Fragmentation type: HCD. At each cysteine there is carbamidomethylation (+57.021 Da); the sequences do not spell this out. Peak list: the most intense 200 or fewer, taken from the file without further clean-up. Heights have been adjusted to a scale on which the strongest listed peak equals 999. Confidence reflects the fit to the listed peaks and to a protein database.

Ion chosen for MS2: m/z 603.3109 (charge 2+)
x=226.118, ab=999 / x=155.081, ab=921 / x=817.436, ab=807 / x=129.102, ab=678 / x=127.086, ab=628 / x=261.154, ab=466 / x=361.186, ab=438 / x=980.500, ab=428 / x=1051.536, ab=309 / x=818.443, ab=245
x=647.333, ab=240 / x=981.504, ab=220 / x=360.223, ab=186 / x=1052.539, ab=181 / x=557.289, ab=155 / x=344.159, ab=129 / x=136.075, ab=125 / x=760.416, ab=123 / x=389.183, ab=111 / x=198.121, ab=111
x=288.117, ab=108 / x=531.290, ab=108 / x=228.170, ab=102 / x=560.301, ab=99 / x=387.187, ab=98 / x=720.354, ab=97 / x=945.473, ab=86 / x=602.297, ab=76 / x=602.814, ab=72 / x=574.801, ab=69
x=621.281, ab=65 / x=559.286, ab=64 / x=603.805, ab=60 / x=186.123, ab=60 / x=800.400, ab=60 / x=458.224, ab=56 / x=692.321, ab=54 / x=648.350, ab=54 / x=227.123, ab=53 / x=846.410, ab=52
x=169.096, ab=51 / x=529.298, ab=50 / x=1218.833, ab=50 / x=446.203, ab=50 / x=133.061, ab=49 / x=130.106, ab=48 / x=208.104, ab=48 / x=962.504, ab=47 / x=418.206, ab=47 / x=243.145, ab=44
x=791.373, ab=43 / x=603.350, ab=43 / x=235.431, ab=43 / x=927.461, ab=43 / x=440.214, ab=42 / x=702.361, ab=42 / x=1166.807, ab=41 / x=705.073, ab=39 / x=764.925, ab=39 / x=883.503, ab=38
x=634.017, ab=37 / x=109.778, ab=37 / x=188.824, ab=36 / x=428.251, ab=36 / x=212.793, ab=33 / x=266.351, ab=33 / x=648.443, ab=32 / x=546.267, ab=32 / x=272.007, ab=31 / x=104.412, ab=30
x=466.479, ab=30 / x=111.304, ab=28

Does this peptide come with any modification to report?
None.

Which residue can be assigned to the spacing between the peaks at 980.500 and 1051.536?
A gap of 71.036 fits alanine (A), residue mass 71.037.

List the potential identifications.
GPAYGLSAEVKN
How sure: confident, 99%
Alternative assignments: none

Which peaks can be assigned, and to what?
133.06 y1, 261.15 y2, 360.22 y3, 560.30 y5, 647.33 y6, 760.42 y7, 817.44 y8, 980.50 y9, 1051.54 y10, 574.80 y11^2, 155.08 b2, 226.12 b3, 389.18 b4, 446.20 b5, 559.29 b6, 945.47 b10, 243.15 y2-18, 208.10 b3-18, 927.46 b10-18, 127.09 a2, 198.12 a3, 361.19 a4, 418.21 a5, 531.29 a6, 169.10 int PA, 228.17 int VK, 288.12 int SAE, 387.19 int SAEV, 428.25 int AEVK, 136.08 imm. Y, 227.12 b3 13C, 818.44 y8 13C, 981.50 y9 13C, 1052.54 y10 13C

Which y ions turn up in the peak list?
y1, y2, y3, y5, y6, y7, y8, y9, y10 and y11.

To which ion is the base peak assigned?
m/z 226.118 is b3: the first 3 residues (GPA), charge 1+.

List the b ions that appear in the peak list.
b2, b3, b4, b5, b6 and b10.